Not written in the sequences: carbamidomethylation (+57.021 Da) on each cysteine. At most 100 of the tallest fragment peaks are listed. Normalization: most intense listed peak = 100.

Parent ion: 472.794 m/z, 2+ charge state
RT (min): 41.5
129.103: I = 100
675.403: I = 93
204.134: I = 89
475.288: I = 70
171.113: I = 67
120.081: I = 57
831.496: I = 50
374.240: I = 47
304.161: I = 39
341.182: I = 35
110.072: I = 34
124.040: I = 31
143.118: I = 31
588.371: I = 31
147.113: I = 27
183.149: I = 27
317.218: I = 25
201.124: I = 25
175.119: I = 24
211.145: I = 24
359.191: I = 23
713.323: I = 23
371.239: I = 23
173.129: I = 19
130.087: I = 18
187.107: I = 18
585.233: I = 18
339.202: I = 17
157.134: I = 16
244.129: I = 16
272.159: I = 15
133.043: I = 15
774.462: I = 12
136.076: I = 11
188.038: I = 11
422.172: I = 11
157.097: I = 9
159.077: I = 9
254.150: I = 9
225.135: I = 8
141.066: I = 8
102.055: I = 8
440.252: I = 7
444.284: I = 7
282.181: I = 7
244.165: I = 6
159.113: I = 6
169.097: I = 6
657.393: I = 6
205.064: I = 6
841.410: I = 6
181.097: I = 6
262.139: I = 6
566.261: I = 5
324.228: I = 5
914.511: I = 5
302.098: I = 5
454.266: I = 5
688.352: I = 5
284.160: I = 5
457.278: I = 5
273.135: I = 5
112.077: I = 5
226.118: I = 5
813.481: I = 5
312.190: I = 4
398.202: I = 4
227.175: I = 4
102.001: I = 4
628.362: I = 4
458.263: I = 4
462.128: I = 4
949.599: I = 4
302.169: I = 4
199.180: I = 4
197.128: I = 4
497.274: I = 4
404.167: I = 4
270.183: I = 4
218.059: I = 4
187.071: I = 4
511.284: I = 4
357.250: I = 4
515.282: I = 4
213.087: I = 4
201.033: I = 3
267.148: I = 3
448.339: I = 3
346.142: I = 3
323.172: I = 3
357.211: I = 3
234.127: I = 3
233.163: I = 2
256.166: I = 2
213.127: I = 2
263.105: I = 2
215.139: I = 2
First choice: LGVSITGIGK
Reliability: secure, 99%
Formula: C42H77N11O13
Calculated mass: 943.5702 Da
Explained intensity: 59%
Bonds covered: 9 of 9
From protein: OmpA protein (TPE_0484, S5ZSC2)
Order taken from the database: none
Identified fragments:
129.10  y1-H2O
130.09  y1-NH3
141.07  int(TG-H2O)
143.12  a2
147.11  y1
157.10  int(GV)
159.08  int(TG)
171.11  b2
173.13  int(SI-CO)
187.11  y2-NH3
197.13  int(IT-H2O)
201.12  int(SI)
204.13  y2
215.14  int(IT)
226.12  int(GVS-H2O)
244.13  int(GVS)
254.15  int(ITG-H2O)
270.18  b3
272.16  int(ITG)
284.16  int(SIT-H2O)
302.17  int(SIT)
317.22  y3
339.20  b4-H2O
357.21  b4
359.19  int(SITG)
374.24  y4
457.28  y5-H2O
458.26  y5-NH3
475.29  y5
588.37  y6
628.36  b7
657.39  y7-H2O
675.40  y7
813.48  y9-H2O
831.50  y9

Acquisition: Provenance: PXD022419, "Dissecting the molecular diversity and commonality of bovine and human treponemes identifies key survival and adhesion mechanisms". Conditions of this sample: organism: Treponema pedis; material: cell pellet. The peptides come from proteins digested with trypsin. MS instrument: Q Exactive.